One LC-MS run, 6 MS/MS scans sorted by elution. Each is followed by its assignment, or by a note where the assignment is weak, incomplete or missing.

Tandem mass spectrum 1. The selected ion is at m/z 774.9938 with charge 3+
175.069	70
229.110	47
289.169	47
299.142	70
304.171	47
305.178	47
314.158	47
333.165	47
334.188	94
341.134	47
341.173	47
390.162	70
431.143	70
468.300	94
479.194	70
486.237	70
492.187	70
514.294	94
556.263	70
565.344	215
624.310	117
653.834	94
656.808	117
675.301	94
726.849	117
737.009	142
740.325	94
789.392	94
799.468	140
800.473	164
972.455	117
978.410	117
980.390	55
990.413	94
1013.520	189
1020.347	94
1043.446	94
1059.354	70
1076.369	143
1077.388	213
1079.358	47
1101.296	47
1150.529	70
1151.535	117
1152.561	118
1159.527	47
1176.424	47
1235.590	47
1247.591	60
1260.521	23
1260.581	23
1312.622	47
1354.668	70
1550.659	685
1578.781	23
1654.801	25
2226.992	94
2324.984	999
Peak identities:
799.468  y9
1150.529  y12 +PSS(ph)
1247.591  y13 +P
624.310  y13^2+
175.069  b2 +SS
431.143  b7^2+
1076.369  b10 +SAG
978.410  b10-H3PO4
1059.354  b10-NH3
Sequence: SSSS(ph)M(ox)RESAGPPSS(ph)PGGSGALLK - speculative, 15%; SSS(ph)SM(ox)RESAGPPSS(ph)PGGSGALLK - speculative, 15%; SSSSM(ox)RES(ph)AGPPSS(ph)PGGSGALLK - speculative, 5%; S(ph)SSSM(ox)RESAGPPSS(ph)PGGSGALLK - speculative, 5%
Same sequence; the site is what is uncertain.

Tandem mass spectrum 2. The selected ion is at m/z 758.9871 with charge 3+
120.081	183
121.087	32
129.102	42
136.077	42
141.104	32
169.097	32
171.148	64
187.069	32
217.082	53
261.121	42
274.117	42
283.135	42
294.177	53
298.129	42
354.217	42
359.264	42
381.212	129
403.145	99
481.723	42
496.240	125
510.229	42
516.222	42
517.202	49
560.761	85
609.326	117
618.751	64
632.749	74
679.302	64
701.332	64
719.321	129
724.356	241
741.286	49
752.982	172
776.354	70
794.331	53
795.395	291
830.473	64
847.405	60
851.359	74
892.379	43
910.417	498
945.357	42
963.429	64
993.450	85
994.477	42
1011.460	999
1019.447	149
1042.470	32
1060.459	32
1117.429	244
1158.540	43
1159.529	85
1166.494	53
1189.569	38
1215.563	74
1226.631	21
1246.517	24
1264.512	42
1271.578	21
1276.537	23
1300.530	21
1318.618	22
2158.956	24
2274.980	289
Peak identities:
294.177  y2 +FK
381.212  y3 +S
496.240  y4 +D
609.326  y5 +L
724.356  y6 +D
795.395  y7 +A
910.417  y8 +D
1011.460  y9 +T
1158.540  y10 +F
1215.563  y11 +G
945.357  b9
1117.429  b11 +DG
1264.512  b12 +F
632.749  b12^2+
129.102  y1-H2O
993.450  y9-H2O
169.097  b2-H3PO4
354.217  b4-H3PO4
776.354  b8-H3PO4
847.405  b9-H3PO4
481.723  b10-H3PO4^2+
1019.447  b11-H3PO4
510.229  b11-H3PO4^2+
1166.494  b12-H3PO4
752.982  prec-H2O^3+
217.082  internal TD
403.145  internal TDAD
120.081  F immonium
136.077  Y immonium
Sequence: S(ph)VGKDSYGADGFTDADLDSFK - fair, 80%; SVGKDS(ph)YGADGFTDADLDSFK - speculative, 15%
Same sequence; the site is what is uncertain.

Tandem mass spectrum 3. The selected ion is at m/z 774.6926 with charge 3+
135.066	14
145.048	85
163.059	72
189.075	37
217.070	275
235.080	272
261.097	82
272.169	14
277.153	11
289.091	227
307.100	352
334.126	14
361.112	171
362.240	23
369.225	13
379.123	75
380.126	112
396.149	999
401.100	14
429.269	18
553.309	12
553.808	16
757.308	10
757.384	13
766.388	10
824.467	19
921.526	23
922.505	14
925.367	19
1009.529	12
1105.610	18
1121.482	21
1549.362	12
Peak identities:
272.169  y2 +PR
369.225  y3 +P
824.467  y8
921.526  y9 +P
1105.610  y11 +PS
553.309  y11^2+
553.808  y11^2+ M+1
Sequence: SSSSASALMDLS(ph)PSPPTSAVPPR - speculative, 30%; S(ph)SSSASALMDLSPSPPTSAVPPR - speculative, 10%; SSSSAS(ph)ALMDLSPSPPTSAVPPR - speculative, 5%
Same sequence; the site is what is uncertain.

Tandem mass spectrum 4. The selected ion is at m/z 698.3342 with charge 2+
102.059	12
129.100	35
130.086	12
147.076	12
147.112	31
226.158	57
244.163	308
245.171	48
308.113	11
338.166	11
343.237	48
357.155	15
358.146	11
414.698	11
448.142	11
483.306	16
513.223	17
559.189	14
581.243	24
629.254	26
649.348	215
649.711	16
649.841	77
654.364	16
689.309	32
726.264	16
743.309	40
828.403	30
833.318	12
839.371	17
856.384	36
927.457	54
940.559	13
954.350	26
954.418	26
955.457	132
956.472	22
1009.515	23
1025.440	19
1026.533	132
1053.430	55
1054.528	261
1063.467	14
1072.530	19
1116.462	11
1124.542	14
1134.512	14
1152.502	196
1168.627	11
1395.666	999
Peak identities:
147.112  y1 +K
244.163  y2 +P
343.237  y3 +V
940.559  y8
954.350  b8
1053.430  b9 +V
1152.502  b10 +V
130.086  y1-NH3
629.254  b6-H3PO4
743.309  b7-H3PO4
856.384  b8-H3PO4
955.457  b9-H3PO4
1054.528  b10-H3PO4
1134.512  b10-H2O
1025.440  a9
649.348  prec-H3PO4^2+
1395.666  prec
483.306  internal RNLV
Sequence: S(ph)SNSDRNLVVPK - tentative, 45%; SS(ph)NSDRNLVVPK - speculative, 30%; SSNS(ph)DRNLVVPK - speculative, 25%
Same sequence; the site is what is uncertain.

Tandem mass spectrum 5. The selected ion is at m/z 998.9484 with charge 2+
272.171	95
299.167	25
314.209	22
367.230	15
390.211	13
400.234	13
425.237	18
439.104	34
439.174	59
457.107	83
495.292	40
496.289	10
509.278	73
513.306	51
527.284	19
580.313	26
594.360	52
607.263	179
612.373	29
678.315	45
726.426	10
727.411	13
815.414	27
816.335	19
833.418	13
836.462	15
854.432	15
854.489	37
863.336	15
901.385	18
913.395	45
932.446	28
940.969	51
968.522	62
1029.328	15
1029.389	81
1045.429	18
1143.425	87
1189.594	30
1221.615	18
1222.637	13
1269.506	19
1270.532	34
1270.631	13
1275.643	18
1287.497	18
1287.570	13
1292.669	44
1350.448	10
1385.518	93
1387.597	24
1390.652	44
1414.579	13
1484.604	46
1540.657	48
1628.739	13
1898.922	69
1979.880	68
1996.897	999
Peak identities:
272.171  y2 +PR
439.174  y3 +S(ph)
607.263  y5 +PA
678.315  y6 +A
1029.389  y9 +PS(ph)S
1143.425  y10 +N
1385.518  y12 +NQ
1484.604  y13 +V
299.167  b3 +VAQ
513.306  b5 +TL
612.373  b6 +V
726.426  b7 +N
854.489  b8 +Q
968.522  b9 +N
1390.652  b13
509.278  y5-H3PO4
580.313  y6-H3PO4
1045.429  y10-H3PO4
1287.570  y12-H3PO4
495.292  b5-H2O
496.289  b5-NH3
594.360  b6-H2O
836.462  b8-H2O
1221.615  b12-H3PO4
1292.669  b13-H3PO4
1996.897  prec
314.209  internal TLV
Sequence: VAQTLVNQNPS(ph)SAPAS(ph)PR - fair, 65%; VAQTLVNQNPSS(ph)APAS(ph)PR - speculative, 30%
Same sequence; the site is what is uncertain.

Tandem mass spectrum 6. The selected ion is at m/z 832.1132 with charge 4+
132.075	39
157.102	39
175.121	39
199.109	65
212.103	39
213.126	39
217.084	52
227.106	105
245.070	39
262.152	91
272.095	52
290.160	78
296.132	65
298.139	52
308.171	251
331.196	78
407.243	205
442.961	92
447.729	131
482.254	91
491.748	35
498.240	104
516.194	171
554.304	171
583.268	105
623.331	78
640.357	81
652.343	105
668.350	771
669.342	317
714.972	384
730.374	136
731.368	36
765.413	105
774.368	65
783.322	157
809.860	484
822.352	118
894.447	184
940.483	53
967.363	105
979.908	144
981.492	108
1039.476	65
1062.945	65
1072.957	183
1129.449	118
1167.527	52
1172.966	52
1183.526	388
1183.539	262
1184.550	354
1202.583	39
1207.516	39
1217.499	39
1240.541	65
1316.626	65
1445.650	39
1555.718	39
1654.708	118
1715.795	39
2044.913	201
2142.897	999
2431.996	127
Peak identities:
331.196  y3 +PSK
979.908  y17^2+
2142.897  y19 +PS
714.972  y19^3+
1129.449  y20^2+ +D
1172.966  y21^2+ +S
2431.996  y22 +S
308.171  b3 +AVH
407.243  b4 +V
554.304  b5 +F
668.350  b6 +N
765.413  b7 +P
894.447  b8 +E
447.729  b8^2+
981.492  b9 +S
1183.539  b11 +SD
730.374  y7-H3PO4
1202.583  y11-H3PO4
1316.626  y12-H3PO4
2044.913  y19-H3PO4
1062.945  y19-H2O^2+
1167.527  y22-H3PO4^2+
290.160  b3-H2O
583.268  b11-H2O^2+
1240.541  b23-H2O^2+
640.357  a6
212.103  internal NP
217.084  internal ES
516.194  internal PESSD
1184.550  b11 M+1
Sequence: AVHVFNPESSDPSSSNQQNEDEVSSRS(ph)PSK - tentative, 50%; AVHVFNPESSDPSSSNQQNEDEVSS(ph)RSPSK - speculative, 10%; AVHVFNPESSDPSSSNQQNEDEVS(ph)SRSPSK - speculative, 10%; AVHVFNPESSDPSSS(ph)NQQNEDEVSSRSPSK - speculative, 5%
Same sequence; the site is what is uncertain.

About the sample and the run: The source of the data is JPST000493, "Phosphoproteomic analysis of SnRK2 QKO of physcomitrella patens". Sample details: organism: Physcomitrella patens. Proteins were digested with trypsin. The instrument was TripleTOF 5600.